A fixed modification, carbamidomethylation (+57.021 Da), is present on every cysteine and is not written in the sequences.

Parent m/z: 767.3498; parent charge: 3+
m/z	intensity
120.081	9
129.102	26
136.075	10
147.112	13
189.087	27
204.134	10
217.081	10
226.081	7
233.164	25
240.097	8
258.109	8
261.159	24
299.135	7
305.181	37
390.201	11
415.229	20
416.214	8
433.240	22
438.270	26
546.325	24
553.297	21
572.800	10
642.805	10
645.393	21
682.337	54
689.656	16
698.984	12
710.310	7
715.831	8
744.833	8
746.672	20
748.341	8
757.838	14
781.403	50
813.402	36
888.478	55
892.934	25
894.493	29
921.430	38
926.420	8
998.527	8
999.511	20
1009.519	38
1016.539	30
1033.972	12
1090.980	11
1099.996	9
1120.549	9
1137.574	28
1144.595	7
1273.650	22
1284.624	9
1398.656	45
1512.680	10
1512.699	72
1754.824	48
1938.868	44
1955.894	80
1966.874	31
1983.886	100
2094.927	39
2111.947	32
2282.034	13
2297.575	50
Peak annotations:
  147.11 y1 +K
  438.27 y3 +YK
  553.30 y4 +D
  682.34 y5 +E
  781.40 y6 +V
  894.49 y7 +L
  1009.52 y8 +D
  1137.57 y9 +Q
  1284.62 y10 +M[Oxidation]
  642.81 y10 2+
  1398.66 y11 +N
  1512.70 y12 +N
  813.40 y13 2+ +L
  1754.82 y14 +E
  921.43 y15 2+ +S
  1955.89 y16 +N
  1100.00 y18 2+ +S[Formyl]Q
  217.08 b2 +TS[Formyl]
  129.10 y1-H2O
  1120.55 y9-NH3
  748.34 y12-NH3 2+
  1938.87 y16-NH3
  1033.97 y17-NH3 2+
  1090.98 y18-H2O 2+
  189.09 a2
  136.08 immonium Y
Peptide matches:
- TS[Formyl]QNSELNNM[Oxidation]QDLVEDYKK (outside chance, 30%)
- TSQNS[Formyl]ELNNM[Oxidation]QDLVEDYKK (outside chance, 20%)
- T[Formyl]SQNSELNNM[Oxidation]QDLVEDYKK (outside chance, 15%)
These differ only in where the modification sits.
Neutral mass: 2299.028 Da

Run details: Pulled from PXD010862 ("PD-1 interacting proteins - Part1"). The material is from Mus musculus. Conditions of this sample: material: CD4+ effector T cells; extract: Strep-Tactin affinity purification of PD-1 complexes. The protease used was trypsin. Analysis was carried out on Orbitrap Fusion Lumos. Multiply charged fragments may be listed at their singly charged m/z, since the data were charge-deconvoluted.